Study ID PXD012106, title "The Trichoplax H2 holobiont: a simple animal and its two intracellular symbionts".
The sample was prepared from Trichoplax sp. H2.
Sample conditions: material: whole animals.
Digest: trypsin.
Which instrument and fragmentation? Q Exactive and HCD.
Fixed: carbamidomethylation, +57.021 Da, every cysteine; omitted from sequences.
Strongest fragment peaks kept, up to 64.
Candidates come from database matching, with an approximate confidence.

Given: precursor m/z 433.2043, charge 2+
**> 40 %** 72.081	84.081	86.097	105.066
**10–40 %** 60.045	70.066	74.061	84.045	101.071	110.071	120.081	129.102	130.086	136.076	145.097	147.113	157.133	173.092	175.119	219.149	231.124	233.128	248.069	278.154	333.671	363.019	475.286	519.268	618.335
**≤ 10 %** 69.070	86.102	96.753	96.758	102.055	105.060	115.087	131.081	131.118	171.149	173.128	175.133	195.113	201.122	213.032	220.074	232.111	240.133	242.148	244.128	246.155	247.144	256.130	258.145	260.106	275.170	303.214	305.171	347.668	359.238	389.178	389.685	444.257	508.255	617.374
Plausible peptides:
- SCVCLAR (99%)
Molecular formula: C33H60N12O11S2; Calculated mass: 864.3946 Da; Precursor mass error: -0.6 ppm; Bond coverage: 6 of 6; Protein: Phosphoacetylglucosamine mutase (TRIADDRAFT_28324, B3S2Y2); Neutral mass: 864.394 Da; Stretches of unproven order: none
Matched peaks: y1 175.119; y2 246.155; y3 359.238; y4 519.268; y5 618.335; y6 2+ 389.685; b2 248.069; a1 60.045; a2 220.074; V immonium 72.081; L/I immonium 86.097